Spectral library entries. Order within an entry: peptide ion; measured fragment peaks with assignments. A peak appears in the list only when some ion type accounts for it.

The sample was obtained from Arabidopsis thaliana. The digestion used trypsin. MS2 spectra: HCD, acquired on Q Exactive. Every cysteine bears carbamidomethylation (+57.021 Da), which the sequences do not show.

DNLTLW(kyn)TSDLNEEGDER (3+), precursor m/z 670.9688
175.119	13	y1
187.144	17	internal LT-CO
202.083	10	a2
212.067	8	b2-H2O
213.051	8	b2-NH3
215.139	16	internal LT
216.098	4	internal NE-CO
228.134	5	internal NL
230.077	100	b2
244.093	7	internal NE
292.130	6	internal W(kyn)T
304.115	5	internal TSD
304.162	57	y2
315.166	8	a3
343.161	30	b3
405.213	8	internal TLW(kyn)
419.190	4	y3
424.673	6	y7++
426.199	24	b4-H2O
427.181	7	b4-NH3
444.209	23	b4
476.210	61	y4
481.217	6	y8++
539.284	26	b5-H2O
557.294	7	b5
587.243	4	y5-H2O
605.253	61	y5
716.287	11	y6-H2O
718.802	5	y12-H2O++
719.298	8	y12-NH3++
734.296	49	y6
775.341	5	y13-H2O++
784.350	4	y13++
825.873	4	y14-H2O++
826.363	4	y14-NH3++
831.311	12	y7-NH3
848.337	63	y7
882.411	5	y15-H2O++
944.390	5	y8-NH3
961.417	12	y8
1032.468	7	b9-H2O
1050.478	5	b9
1076.454	15	y9
1163.481	23	y10
1247.502	5	y11-NH3
1264.528	25	y11
1437.590	6	y12-NH3
Conf.: 0.90

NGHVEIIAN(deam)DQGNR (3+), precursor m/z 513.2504
157.133	2	internal IA-CO
175.119	6	y1
185.128	2	internal IA
187.071	3	internal AN(deam)
231.061	3	internal N(deam)D
237.135	2	internal HV
237.624	2	y4++
289.161	2	y2
302.098	6	internal AN(deam)D
309.130	9	b3
325.667	2	b6++
343.646	2	y6-H2O++
344.138	3	y6-NH3++
346.184	17	y3
352.651	8	y6++
359.120	2	internal N(deam)DQ
379.164	3	y7-H2O++
379.657	3	y7-NH3++
380.204	1	a4
382.208	3	b7++
388.170	20	y7++
408.199	9	b4
417.727	3	b8++
444.711	2	y8++
456.231	2	y4-H2O
457.214	7	y4-NH3
474.242	28	y4
479.261	2	internal HVEI
509.246	2	a5
520.219	2	b5-NH3
537.242	40	b5
572.241	1	y5-NH3
589.269	19	y5
622.331	9	a6
632.313	3	b6-H2O
633.297	4	b6-NH3
650.326	100	b6
686.288	4	y6-H2O
687.272	5	y6-NH3
704.296	60	y6
735.415	3	a7
746.381	2	b7-NH3
757.324	8	y7-H2O
763.410	30	b7
775.333	73	y7
834.445	5	b8
888.417	4	y8
Conf.: 0.99

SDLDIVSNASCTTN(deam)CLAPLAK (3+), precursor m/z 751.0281
175.071	7	a2
183.149	7	internal PL-CO
185.164	7	internal IV-CO
201.124	15	y2-NH3
202.082	16	internal SN
203.066	19	b2
211.144	6	internal PL
213.159	6	internal IV
218.150	21	y2
229.118	16	internal DL
248.069	7	internal SC
273.119	11	internal SNA
276.064	6	internal N(deam)C
282.181	7	internal LAP
316.151	15	b3
342.201	6	internal LDI
360.152	7	internal SNAS
413.168	12	b4-H2O
428.287	100	y4
431.177	66	b4
494.760	17	y9++
499.324	31	y5
516.267	20	a5
526.249	10	b5-H2O
536.278	6	y10-H2O++
544.262	46	b5
612.409	29	y6
643.331	34	b6
704.338	6	y13++
730.356	8	b7
772.440	17	y7
804.876	15	y15++
826.394	6	b8-H2O
854.408	9	y16++
854.908	12	y16++ iso1
887.466	78	y8
915.439	9	b9
988.513	45	y9
1089.556	23	y10
1249.594	10	y11
1336.621	14	y12
Conf.: 0.99